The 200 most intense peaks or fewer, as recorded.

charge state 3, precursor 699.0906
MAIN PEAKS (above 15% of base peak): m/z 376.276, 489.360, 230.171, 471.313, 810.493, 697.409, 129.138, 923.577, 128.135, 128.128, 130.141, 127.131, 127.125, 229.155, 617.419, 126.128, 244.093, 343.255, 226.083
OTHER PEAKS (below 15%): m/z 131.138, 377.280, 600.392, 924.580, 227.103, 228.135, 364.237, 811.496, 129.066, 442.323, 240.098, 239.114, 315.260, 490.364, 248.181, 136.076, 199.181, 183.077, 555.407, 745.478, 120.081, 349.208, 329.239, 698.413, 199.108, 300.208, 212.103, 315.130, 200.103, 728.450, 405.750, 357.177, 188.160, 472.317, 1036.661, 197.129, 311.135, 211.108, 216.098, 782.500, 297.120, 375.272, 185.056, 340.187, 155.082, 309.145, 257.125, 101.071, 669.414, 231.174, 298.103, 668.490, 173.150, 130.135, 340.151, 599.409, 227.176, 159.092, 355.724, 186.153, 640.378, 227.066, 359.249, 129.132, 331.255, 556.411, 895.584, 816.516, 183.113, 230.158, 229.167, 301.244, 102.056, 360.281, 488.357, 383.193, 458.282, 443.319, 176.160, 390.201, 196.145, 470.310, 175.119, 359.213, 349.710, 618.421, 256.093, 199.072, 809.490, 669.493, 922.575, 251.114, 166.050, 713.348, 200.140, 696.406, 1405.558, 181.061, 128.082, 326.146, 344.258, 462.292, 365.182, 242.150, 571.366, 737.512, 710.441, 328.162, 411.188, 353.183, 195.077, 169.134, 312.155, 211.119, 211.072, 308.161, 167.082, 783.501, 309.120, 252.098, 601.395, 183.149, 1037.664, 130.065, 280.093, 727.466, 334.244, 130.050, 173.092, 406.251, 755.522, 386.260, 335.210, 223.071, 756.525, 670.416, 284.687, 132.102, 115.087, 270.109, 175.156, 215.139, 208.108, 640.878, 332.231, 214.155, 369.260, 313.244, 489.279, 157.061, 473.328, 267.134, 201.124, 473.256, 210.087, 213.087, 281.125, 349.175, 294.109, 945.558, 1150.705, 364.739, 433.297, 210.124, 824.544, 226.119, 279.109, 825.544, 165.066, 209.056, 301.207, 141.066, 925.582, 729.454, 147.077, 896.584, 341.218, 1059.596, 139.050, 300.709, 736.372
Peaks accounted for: y_1 at 376.276; y_2 at 489.360; y_3 at 617.419; y_4 at 745.478; y_5 at 816.516; y_6 at 945.558; y_7 at 1059.596; b_1 at 343.255; b_2 at 471.313; b_4 at 697.409; b_5 at 810.493; b_6 at 923.577; b_7 at 1036.661; b_8 at 1150.705; y_1-NH3 at 359.249; y_3-H2O at 599.409; y_3-NH3 at 600.392; y_4-H2O at 727.466; y_4-NH3 at 728.450; a_1 at 315.260; a_2 at 443.319; a_4 at 669.414; a_5 at 782.500; a_6 at 895.584; int PE-CO at 199.108; int LI-CO at 199.181; int AQ at 200.103; int IN-CO at 200.140; int QL-CO at 214.155; int NE-CO at 216.098; int NE-H2O at 226.083; int QP at 226.119; int PE at 227.103; int LI at 227.176; int IN at 228.135; int QL at 242.150; int NE at 244.093; int QQ at 257.125; int NEA-H2O at 297.120; int NEA at 315.130; int AQQ at 328.162; int PEL at 340.187; int IIN at 341.218; int INE at 357.177; immonium Q at 101.071; immonium E at 102.056; intact tag at 230.171; reporter at 126.128; reporter at 127.125; reporter at 127.131; reporter at 128.128; reporter at 128.135; reporter at 129.132; reporter at 129.138; reporter at 130.135; reporter at 130.141; reporter at 131.138; intact tag M+1 at 231.174; b_1 M+1 at 344.258; y_1 M+1 at 377.280; b_2 M+1 at 472.317; y_2 M+1 at 490.364; y_3-NH3 M+1 at 601.395; y_3 M+1 at 618.421; a_4 M+1 at 670.416; b_4 M+1 at 698.413; y_4-NH3 M+1 at 729.454; a_5 M+1 at 783.501; b_5 M+1 at 811.496; a_6 M+1 at 896.584; b_6 M+1 at 924.580; b_6 M+2 at 925.582; b_7 M+1 at 1037.664
ID: (tmt)-LQPELIINEAQQLK(tmt)
Probability correct: 99%
Other candidates: none found
Modified residues: a TMT 6/10/11-plex tag on the N-terminus and a TMT 6/10/11-plex tag on K14
Theoretical neutral mass: 2094.2454 Da
Precursor error: +2.2 ppm
Matched intensity: 72%
Bonds covered: 12 of 13
Source protein: Signal recognition particle SRP54 subunit M-domain domain-containing protein (EMIHUDRAFT_350646, R1BIB0)
Species: Emiliania huxleyi
Measured neutral mass: 2094.250 Da

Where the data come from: Origin (species): Emiliania huxleyi. The protease used was trypsin. The peptide ions were fragmented by HCD; the mass spectrometer was Q Exactive HF.